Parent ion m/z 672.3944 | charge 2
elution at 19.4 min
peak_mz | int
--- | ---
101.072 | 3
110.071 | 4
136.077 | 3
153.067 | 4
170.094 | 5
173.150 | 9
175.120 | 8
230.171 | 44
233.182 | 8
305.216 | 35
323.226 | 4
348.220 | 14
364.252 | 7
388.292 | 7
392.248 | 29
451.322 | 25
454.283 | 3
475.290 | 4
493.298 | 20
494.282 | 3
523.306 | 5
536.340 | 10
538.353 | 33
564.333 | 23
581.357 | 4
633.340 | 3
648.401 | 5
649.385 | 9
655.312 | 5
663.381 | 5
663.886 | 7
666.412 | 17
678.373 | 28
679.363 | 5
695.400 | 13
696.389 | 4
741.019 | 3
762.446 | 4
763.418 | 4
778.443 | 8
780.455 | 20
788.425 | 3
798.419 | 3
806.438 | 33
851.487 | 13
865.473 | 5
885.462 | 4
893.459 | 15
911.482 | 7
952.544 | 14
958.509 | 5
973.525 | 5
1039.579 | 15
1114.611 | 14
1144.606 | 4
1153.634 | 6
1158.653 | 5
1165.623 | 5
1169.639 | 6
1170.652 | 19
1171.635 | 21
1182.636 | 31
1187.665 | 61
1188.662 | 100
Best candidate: (+304.21)-STANQSK(+304.21)
Est. probability: 99%
Mods: a TMTpro tag on the N-terminus and a TMTpro tag on K7 | Intensity explained: 45% | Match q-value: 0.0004 | Source protein: E3 ubiquitin-protein ligase Praja-1 (Pja1, O55176) | Order not fixed by the main ion series: none
Fragment assignments: 305.22 = intact tag | 806.44 = b5 | 538.35 = y2 | 392.25 = b1 | 678.37 = b4 | 451.32 = y1 | 564.33 = b3 | 493.30 = b2 | 780.46 = y4 | 666.41 = y3 | 893.46 = b6 | 952.54 = y6 | 851.49 = y5 | 536.34 = a3 | 649.39 = y3-NH3 | 778.44 = a5 | 364.25 = a1 | 663.89 = precursor-NH3^2 | 648.40 = y3-H2O | 865.47 = a6 | 663.38 = precursor-H2O^2 | 763.42 = y4-NH3 | 762.45 = y4-H2O | 475.29 = b2-H2O | 788.43 = b5-H2O | 101.07 = immonium Q

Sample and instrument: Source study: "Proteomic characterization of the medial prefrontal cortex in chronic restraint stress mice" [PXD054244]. Species sampled: Mus musculus. Proteins were digested with trypsin. Run on Orbitrap Fusion Lumos.